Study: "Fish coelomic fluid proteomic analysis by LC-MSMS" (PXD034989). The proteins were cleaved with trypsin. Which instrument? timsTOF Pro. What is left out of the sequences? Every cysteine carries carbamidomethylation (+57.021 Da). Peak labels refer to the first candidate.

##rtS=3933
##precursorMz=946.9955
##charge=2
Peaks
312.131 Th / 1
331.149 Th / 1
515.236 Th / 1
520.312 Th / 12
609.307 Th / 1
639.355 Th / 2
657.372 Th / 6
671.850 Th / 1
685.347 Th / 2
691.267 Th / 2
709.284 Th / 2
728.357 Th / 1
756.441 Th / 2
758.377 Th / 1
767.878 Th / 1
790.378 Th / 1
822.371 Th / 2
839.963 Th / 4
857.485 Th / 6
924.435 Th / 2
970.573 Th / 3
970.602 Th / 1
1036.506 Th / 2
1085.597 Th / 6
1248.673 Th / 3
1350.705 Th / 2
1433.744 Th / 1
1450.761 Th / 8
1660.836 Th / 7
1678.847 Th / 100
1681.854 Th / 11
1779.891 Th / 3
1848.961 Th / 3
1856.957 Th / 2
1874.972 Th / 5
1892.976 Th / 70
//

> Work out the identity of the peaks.
520.312 [y4], 657.372 [y5 +H], 756.441 [y6 +V], 857.485 [y7 +T], 970.573 [y8 +I], 1085.597 [y9 +D], 1248.673 [y10 +Y], 1450.761 [y12 +TT], 1678.847 [y14 +PM], 1779.891 [y15 +T], 1036.506 [b9], 1433.744 [y12-NH3], 1660.836 [y14-H2O], 790.378 [b7-H2O], 1892.976 [prec], 709.284 [internal PMTTYD]

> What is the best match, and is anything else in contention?
LTPMTTYDITVHPIYK (99%)

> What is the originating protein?
Collagen alpha-1(XII) chain (A0A8C7QTA8, Oncorhynchus mykiss), residues 1039 to 1054; the same sequence is also encoded elsewhere (other genes: 10).

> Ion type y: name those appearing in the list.
y4, y5, y6, y7, y8, y9, y10, y12, y14 and y15.

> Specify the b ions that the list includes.
b9.

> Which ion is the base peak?
The identity of the m/z 1678.847 peak is y14: the last 14 residues (PMTTYDITVHPIYK), charge 1+.